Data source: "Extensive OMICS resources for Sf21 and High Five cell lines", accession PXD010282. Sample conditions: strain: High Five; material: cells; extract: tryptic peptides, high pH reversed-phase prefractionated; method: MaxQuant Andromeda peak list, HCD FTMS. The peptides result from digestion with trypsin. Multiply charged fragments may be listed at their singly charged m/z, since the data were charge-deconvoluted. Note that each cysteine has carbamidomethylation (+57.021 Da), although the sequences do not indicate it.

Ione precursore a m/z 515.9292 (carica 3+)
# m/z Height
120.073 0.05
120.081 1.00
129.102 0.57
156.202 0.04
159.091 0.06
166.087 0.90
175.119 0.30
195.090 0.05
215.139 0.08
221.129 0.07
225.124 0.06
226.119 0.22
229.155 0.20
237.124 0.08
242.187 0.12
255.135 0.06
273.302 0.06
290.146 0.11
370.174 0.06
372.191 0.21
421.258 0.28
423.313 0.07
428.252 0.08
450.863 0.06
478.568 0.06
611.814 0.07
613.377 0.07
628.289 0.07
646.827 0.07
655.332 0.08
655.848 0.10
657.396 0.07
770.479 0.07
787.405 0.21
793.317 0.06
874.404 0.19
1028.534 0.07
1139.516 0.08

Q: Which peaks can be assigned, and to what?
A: [(166.09, "y1 +F"), (237.12, "y2 +A"), (874.40, "y8"), (242.19, "b2 +LK"), (428.25, "b4 +GE"), (787.41, "b7 +LMD"), (1028.53, "b9 +LQ"), (611.81, "b11(2+) +HG"), (655.33, "b12(2+) +S"), (628.29, "y6-H2O"), (646.83, "b12-NH3(2+)"), (195.09, "int HG"), (120.08, "Imm-F")]

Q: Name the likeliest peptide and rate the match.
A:
  LKGELMDLQHGSAF (99%)